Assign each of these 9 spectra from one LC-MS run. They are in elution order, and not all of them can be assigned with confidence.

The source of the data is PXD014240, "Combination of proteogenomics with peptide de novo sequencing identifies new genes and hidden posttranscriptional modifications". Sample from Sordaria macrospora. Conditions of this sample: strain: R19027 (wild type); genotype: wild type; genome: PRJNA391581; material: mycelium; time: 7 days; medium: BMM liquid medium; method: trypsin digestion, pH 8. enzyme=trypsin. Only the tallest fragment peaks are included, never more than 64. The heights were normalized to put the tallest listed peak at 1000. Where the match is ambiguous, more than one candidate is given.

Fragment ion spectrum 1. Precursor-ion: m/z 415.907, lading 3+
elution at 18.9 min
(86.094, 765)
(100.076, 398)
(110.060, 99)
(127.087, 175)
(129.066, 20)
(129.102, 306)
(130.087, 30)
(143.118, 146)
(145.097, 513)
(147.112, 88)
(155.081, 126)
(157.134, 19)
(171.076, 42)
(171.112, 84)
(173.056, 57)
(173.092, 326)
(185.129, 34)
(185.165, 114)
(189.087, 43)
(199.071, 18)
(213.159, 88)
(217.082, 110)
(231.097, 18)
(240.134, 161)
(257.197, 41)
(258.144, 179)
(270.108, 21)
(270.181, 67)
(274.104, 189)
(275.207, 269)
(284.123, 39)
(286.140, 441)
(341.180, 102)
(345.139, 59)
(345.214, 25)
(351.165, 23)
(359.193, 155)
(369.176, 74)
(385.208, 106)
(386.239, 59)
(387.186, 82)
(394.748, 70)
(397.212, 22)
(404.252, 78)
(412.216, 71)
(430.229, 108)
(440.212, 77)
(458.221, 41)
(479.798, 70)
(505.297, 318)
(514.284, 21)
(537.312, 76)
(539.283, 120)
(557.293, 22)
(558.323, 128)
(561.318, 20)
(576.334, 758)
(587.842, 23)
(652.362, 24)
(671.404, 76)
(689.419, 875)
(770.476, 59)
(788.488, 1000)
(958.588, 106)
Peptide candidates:
* ATN[Deamidated]GIVLATEKK [0.99]
Share of listed intensity explained: 90% | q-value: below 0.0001
Assignments:
  147.112 y1
  275.207 y2
  404.252 y3
  505.297 y4
  576.334 y5
  689.419 y6
  345.214 y6^2
  788.488 y7
  394.748 y7^2
  958.588 y9
  479.798 y9^2
  537.312 y10^2
  587.842 y11^2
  173.092 b2
  345.139 b4
  458.221 b5
  557.293 b6
  129.102 y1-H2O
  130.087 y1-NH3
  257.197 y2-H2O
  386.239 y3-H2O
  558.323 y5-H2O
  671.404 y6-H2O
  770.476 y7-H2O
  155.081 b2-H2O
  270.108 b3-H2O
  440.212 b5-H2O
  539.283 b6-H2O
  652.362 b7-H2O
  145.097 a2
  430.229 a5
  143.118 GI-CO internal
  157.134 LA-CO internal
  171.112 GI internal
  173.056 N[Deamidated]G internal
  185.129 LA internal
  185.165 IV-CO internal
  189.087 TN[Deamidated]-CO internal
  199.071 TN[Deamidated]-H2O internal
  213.159 IV internal
  217.082 TN[Deamidated] internal
  231.097 TE internal
  240.134 EK-H2O internal
  258.144 EK internal
  270.181 GIV internal
  274.104 TN[Deamidated]G internal
  286.140 N[Deamidated]GI internal
  341.180 TEK-H2O internal
  359.193 TEK internal
  385.208 N[Deamidated]GIV internal
  387.186 TN[Deamidated]GI internal
  86.094 imm(L/I)

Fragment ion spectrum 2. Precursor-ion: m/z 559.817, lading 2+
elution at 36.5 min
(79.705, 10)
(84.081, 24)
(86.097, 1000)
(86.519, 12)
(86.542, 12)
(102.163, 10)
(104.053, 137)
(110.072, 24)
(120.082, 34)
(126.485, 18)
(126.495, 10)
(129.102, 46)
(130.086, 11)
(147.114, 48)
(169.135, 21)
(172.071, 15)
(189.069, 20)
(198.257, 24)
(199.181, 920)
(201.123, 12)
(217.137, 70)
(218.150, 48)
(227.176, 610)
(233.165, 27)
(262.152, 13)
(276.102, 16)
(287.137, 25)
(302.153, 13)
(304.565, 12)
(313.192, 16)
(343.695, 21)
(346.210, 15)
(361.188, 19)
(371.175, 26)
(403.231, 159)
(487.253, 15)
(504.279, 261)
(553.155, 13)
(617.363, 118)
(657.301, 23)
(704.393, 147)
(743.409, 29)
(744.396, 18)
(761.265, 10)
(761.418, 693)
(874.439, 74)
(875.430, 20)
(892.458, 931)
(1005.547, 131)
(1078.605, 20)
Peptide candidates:
* ILMGSITGQAK [0.99]
Share of listed intensity explained: 93% | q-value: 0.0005
Assignments:
  147.114 y1
  218.150 y2
  346.210 y3
  403.231 y4
  504.279 y5
  617.363 y6
  704.393 y7
  761.418 y8
  892.458 y9
  1005.547 y10
  227.176 b2
  129.102 y1-H2O
  130.086 y1-NH3
  201.123 y2-NH3
  487.253 y5-NH3
  343.695 y7-H2O^2
  743.409 y8-H2O
  744.396 y8-NH3
  874.439 y9-H2O
  875.430 y9-NH3
  199.181 a2
  189.069 MG internal
  276.102 MGS internal
  287.137 TGQ internal
  302.153 LMG internal
  84.081 imm(K-NH3)
  86.097 imm(L/I)
  104.053 imm(M)

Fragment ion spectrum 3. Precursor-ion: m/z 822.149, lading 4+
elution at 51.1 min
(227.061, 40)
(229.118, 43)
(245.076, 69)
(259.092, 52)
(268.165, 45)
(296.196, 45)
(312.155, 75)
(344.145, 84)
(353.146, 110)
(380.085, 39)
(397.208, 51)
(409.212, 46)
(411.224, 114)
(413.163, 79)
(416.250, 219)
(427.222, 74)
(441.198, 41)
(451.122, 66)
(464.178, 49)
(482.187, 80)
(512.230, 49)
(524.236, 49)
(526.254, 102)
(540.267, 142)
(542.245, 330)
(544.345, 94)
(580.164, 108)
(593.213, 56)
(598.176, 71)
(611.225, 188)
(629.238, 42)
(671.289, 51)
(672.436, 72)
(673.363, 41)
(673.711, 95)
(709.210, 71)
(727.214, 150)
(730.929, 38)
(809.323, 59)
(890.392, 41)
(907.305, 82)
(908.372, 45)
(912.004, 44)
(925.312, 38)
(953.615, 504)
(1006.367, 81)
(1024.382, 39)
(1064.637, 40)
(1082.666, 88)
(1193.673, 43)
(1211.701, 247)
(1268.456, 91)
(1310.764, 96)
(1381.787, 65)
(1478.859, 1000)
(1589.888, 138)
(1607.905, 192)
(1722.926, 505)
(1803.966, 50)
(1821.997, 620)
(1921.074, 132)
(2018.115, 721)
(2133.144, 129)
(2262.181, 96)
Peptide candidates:
* ES[Phospho]TAEEPTVEDPVVDEPAVEEPAIKKPATK [0.75]
* EST[Phospho]AEEPTVEDPVVDEPAVEEPAIKKPATK [0.20]
Assignments for the first candidate:
  416.250 y4
  544.345 y5
  672.436 y6
  953.615 y9
  1082.666 y10
  1211.701 y11
  1310.764 y12
  1478.859 y14
  1607.905 y15
  1722.926 y16
  1821.997 y17
  1921.074 y18
  2018.115 y19
  2133.144 y20
  2262.181 y21
  598.176 b5
  727.214 b6
  925.312 b8
  1024.382 b9
  1268.456 b11
  1064.637 y10-H2O
  730.929 y14-H2O^2
  1589.888 y15-H2O
  1803.966 y17-H2O
  380.085 b3-H2O
  451.122 b4-H2O
  580.164 b5-H2O
  629.238 b6-H3PO4
  709.210 b6-H2O
  907.305 b8-H2O
  1006.367 b9-H2O
  229.118 VE internal
  245.076 ED internal
  259.092 EE internal
  268.165 PAV internal
  296.196 PVV internal
  312.155 DPV internal
  344.145 VED internal
  397.208 EPAV internal
  411.224 DPVV internal
  427.222 EPTV internal
  441.198 VEDP internal
  526.254 PAVEE internal
  540.267 PVVDE internal
  542.245 PTVED internal

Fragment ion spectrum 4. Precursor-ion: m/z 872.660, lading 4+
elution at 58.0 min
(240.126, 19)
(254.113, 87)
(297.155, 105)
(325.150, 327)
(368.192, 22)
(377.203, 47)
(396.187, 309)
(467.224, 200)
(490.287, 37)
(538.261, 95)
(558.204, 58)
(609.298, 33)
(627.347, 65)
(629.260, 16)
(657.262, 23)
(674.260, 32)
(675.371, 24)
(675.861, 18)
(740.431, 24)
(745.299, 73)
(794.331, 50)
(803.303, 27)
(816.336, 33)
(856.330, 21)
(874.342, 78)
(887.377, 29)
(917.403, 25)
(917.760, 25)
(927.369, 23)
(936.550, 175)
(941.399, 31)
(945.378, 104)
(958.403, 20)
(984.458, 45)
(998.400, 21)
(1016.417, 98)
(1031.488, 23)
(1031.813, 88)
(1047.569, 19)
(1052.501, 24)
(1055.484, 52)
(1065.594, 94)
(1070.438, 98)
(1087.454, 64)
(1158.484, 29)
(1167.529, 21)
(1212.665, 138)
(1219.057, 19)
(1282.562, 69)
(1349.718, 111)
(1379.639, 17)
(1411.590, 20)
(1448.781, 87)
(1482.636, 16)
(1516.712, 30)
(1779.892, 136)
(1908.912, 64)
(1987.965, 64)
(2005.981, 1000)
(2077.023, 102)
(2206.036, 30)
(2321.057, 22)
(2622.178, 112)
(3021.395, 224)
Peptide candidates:
* [Glu->pyro-Glu]-EAAAAAAAEKGEDDEAPESEDVHFEPVIHLTEK [0.70]
* something else [0.30]
Assignments:
  377.203 y3
  490.287 y4
  627.347 y5
  740.431 y6
  936.550 y8
  1065.594 y9
  1212.665 y10
  1349.718 y11
  675.371 y11^2
  1448.781 y12
  1779.892 y15
  1908.912 y16
  2005.981 y17
  2077.023 y18
  2622.178 y23
  3021.395 y27
  1031.488 y28^3
  254.113 b3
  325.150 b4
  396.187 b5
  467.224 b6
  538.261 b7
  609.298 b8
  1052.501 b12
  1167.529 b13
  1282.562 b14
  1411.590 b15
  1482.636 b16
  1987.965 y17-H2O
  297.155 a4
  368.192 a5
  558.204 PESED internal

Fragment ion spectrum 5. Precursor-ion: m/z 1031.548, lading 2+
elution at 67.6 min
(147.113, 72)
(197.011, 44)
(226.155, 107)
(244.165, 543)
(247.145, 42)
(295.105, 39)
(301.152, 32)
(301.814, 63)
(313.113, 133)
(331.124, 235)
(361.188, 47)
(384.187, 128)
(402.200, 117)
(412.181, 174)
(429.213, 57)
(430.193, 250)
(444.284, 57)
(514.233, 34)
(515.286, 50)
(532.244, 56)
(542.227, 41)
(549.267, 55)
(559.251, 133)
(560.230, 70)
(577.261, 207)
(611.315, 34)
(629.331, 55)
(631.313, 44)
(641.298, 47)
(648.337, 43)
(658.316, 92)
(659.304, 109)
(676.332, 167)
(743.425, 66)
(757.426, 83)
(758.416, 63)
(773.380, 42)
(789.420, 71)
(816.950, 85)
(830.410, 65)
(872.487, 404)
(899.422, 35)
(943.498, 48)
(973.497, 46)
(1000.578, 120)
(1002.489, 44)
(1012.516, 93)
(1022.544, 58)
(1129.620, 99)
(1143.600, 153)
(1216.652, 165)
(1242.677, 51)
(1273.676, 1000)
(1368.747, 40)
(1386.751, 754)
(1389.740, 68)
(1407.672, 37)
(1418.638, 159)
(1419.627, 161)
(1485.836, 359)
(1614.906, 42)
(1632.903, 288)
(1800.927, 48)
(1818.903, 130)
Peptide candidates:
* ESNVFVIGSEKPW[Dioxidation]ISLPK [0.85]
* something else [0.15]
Share of listed intensity explained: 81% | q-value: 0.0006
Assignments:
  147.113 y1
  244.165 y2
  444.284 y4
  872.487 y7
  1000.578 y8
  1129.620 y9
  1216.652 y10
  1273.676 y11
  1386.751 y12
  1485.836 y13
  743.425 y13^2
  1632.903 y14
  816.950 y14^2
  331.124 b3
  430.193 b4
  577.261 b5
  676.332 b6
  789.420 b7
  1818.903 b16
  226.155 y2-H2O
  757.426 y6-H2O
  758.416 y6-NH3
  1368.747 y12-H2O
  1614.906 y14-H2O
  313.113 b3-H2O
  412.181 b4-H2O
  559.251 b5-H2O
  560.230 b5-NH3
  658.316 b6-H2O
  659.304 b6-NH3
  1800.927 b16-H2O
  402.200 a4
  549.267 a5
  648.337 a6
  1022.544 precursor-H2O^2
  247.145 VF internal
  301.152 SNV internal
  361.188 NVF internal
  429.213 PW[Dioxidation]I internal
  629.331 PW[Dioxidation]ISL internal

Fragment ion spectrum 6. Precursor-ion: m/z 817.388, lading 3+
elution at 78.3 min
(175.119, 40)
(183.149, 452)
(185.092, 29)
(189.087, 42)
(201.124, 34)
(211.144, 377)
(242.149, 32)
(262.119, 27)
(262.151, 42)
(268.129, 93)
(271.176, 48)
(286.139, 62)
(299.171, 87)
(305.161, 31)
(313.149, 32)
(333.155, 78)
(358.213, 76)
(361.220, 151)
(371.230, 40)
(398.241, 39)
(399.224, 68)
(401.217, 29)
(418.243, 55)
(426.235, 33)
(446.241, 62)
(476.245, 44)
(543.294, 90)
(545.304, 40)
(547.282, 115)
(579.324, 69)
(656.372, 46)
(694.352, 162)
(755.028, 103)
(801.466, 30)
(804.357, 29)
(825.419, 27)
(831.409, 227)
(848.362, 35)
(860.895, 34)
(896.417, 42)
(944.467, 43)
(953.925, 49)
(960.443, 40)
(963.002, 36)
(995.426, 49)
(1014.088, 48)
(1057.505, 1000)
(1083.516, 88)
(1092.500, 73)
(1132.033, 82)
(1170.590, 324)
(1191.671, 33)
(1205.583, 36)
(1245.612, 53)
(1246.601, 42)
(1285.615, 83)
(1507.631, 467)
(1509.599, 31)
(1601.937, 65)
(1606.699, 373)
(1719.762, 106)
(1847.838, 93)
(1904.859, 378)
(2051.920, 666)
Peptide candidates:
* STPLFGGAIVC[Cysteinyl]DLPEHFADVSR [0.90]
Share of listed intensity explained: 79% | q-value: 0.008
Assignments:
  175.119 y1
  262.151 y2
  361.220 y3
  476.245 y4
  547.282 y5
  694.352 y6
  831.409 y7
  960.443 y8
  1057.505 y9
  1170.590 y10
  1285.615 y11
  1507.631 y12
  1606.699 y13
  1719.762 y14
  1847.838 y16
  1904.859 y17
  2051.920 y18
  189.087 b2
  286.139 b3
  399.224 b4
  268.129 b3-H2O
  371.230 a4
  183.149 PL-CO internal
  211.144 PL internal
  242.149 GAI internal
  262.119 FGG internal
  299.171 GGAI internal
  333.155 FGGA internal
  358.213 PLF internal
  543.294 PLFGGA internal

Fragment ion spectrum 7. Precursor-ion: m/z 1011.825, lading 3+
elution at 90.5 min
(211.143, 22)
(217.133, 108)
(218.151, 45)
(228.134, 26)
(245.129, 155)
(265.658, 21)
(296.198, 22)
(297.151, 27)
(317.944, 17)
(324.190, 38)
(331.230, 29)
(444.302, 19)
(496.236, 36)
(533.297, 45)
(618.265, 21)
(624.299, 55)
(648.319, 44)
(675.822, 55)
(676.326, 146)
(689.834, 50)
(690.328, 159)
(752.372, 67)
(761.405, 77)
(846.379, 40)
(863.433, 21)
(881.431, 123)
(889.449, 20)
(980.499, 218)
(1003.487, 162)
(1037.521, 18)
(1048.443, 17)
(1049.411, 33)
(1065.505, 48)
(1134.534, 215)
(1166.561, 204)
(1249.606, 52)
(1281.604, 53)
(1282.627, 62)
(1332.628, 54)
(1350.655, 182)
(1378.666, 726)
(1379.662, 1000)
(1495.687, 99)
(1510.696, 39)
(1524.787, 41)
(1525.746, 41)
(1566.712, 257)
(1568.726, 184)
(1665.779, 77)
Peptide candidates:
* [Glu->pyro-Glu]-ELVDGQKEVGETTVGMPFMNQLDSDIAK [0.70]
* something else [0.30]
Assignments:
  218.151 y2
  331.230 y3
  533.297 y5
  648.319 y6
  761.405 y7
  889.449 y8
  1003.487 y9
  1134.534 y10
  1281.604 y11
  1378.666 y12
  689.834 y12^2
  1566.712 y14
  1665.779 y15
  324.190 b3
  496.236 b5
  624.299 b6
  881.431 b8
  980.499 b9
  1037.521 b10
  1166.561 b11
  863.433 b8-H2O
  1249.606 b12-H2O
  1350.655 b13-H2O
  675.822 b13-H2O^2
  676.326 b13-NH3^2
  296.198 a3
  217.133 PF-CO internal
  245.129 PF internal
  618.265 PFMNQ internal
  1379.662 y12 iso1

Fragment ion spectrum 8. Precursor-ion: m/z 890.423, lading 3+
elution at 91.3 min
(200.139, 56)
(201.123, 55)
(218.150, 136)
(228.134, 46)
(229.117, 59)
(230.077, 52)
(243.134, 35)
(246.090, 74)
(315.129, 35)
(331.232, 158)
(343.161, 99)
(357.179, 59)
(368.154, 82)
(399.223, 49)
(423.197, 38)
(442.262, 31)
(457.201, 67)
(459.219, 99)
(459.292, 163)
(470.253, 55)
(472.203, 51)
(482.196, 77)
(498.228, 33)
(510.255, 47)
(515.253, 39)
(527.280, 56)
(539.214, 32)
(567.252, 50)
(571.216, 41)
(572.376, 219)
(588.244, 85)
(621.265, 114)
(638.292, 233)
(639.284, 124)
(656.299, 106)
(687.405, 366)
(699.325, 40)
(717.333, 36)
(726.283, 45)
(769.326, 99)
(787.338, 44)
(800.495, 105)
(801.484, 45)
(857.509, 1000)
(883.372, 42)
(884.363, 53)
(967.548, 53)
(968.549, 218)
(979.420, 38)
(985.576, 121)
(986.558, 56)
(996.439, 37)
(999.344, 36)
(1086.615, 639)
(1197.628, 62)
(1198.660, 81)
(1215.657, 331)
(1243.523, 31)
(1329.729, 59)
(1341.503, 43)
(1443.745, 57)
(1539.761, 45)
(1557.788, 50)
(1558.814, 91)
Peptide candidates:
* ASSS[Phospho]ANGVMNINDLETQGIDLQIAK [0.40]
* ASS[Phospho]SANGVMNINDLETQGIDLQIAK [0.30]
* AS[Phospho]SSANGVMNINDLETQGIDLQIAK [0.25]
Assignments for the first candidate:
  218.150 y2
  331.232 y3
  459.292 y4
  572.376 y5
  687.405 y6
  800.495 y7
  857.509 y8
  985.576 y9
  1086.615 y10
  1215.657 y11
  1443.745 y13
  1557.788 y14
  999.344 b10
  1341.503 b13
  200.139 y2-H2O
  201.123 y2-NH3
  442.262 y4-NH3
  967.548 y9-H2O
  968.549 y9-NH3
  1197.628 y11-H2O
  315.129 b4-H3PO4
  656.299 b8-H3PO4
  787.338 b9-H3PO4
  1243.523 b13-H3PO4
  228.134 NI internal
  229.117 DL internal
  230.077 ND internal
  243.134 LE internal
  246.090 MN internal
  343.161 IND internal
  357.179 DLQ internal
  399.223 GIDL internal
  457.201 NIND internal
  472.203 NDLE internal

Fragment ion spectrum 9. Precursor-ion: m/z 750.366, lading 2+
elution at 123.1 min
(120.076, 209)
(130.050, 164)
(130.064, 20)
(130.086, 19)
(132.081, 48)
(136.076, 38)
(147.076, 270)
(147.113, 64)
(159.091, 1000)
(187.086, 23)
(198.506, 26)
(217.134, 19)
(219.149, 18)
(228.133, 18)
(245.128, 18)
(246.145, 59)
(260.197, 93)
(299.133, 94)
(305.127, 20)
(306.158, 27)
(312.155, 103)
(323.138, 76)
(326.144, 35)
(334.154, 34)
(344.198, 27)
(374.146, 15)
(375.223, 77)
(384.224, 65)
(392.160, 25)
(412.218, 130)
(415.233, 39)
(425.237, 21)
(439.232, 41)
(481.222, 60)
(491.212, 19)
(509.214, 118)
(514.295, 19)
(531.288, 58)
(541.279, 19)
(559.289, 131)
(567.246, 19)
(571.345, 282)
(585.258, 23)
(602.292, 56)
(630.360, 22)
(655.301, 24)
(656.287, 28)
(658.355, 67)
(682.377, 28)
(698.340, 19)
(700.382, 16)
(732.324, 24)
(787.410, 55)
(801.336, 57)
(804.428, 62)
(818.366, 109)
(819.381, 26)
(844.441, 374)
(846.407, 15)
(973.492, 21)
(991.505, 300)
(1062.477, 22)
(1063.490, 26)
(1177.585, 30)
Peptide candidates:
* [Formyl]-FFWFGSEPVDLK [0.85]
* something else [0.15]
Share of listed intensity explained: 57% | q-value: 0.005
Assignments:
  147.113 y1
  260.197 y2
  375.223 y3
  571.345 y5
  700.382 y6
  787.410 y7
  844.441 y8
  991.505 y9
  1177.585 y10
  323.138 b2
  509.214 b3
  656.287 b4
  130.086 y1-NH3
  682.377 y6-H2O
  973.492 y9-H2O
  305.127 b2-H2O
  491.212 b3-H2O
  481.222 a3
  306.158 FW-CO internal
  312.155 PVD internal
  334.154 FW internal
  425.237 PVDL internal
  159.091 imm(W)